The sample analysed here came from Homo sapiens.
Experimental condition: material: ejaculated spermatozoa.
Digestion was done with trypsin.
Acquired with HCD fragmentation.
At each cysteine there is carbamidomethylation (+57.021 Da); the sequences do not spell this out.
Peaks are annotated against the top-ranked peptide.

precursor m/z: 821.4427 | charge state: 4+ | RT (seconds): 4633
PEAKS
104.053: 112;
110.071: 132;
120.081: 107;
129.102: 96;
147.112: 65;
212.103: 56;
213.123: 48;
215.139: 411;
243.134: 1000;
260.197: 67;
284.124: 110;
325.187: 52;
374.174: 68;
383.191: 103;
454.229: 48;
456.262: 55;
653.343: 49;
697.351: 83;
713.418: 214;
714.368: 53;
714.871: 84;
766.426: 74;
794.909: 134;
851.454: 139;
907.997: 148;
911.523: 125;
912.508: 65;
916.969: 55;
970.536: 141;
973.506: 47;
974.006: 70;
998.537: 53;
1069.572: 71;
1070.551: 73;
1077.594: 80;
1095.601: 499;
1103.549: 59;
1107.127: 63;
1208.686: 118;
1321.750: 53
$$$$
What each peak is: b2 (243.134), y10 (1095.601), a2 (215.139), y6 (713.418), y28^3 (970.536), Imm-H (110.071), y8 (911.523), y11 (1208.686), Imm-M (104.053), int. PGE (284.124), int. PGEV (383.191), y1-H2O (129.102), y10-H2O (1077.594), b3 (374.174), y2 (260.197), y1 (147.112), y21^2 (1107.127), int. PN (212.103), y8^2 (456.262), int. PNL (325.187), int. PNLE (454.229)
Likeliest peptide: IEMPGEVKADPAALMASLHLLPSPTPNLEIK - strong, 90%
Chemical formula: C147H244N36O44S2
Calculated mass: 3281.7404 Da
Mass error: +0.4 ppm
Share of listed intensity explained: 71%
Bond coverage: 9 of 30
From protein: Retinal dehydrogenase 2 (ALDH1A2, O94788)
Position in protein: 6-36
Organism: Homo sapiens
Residues the ladder does not order: I1-E2, P4-D10, P11-L20, P22-S23, P24-T25, P26-E29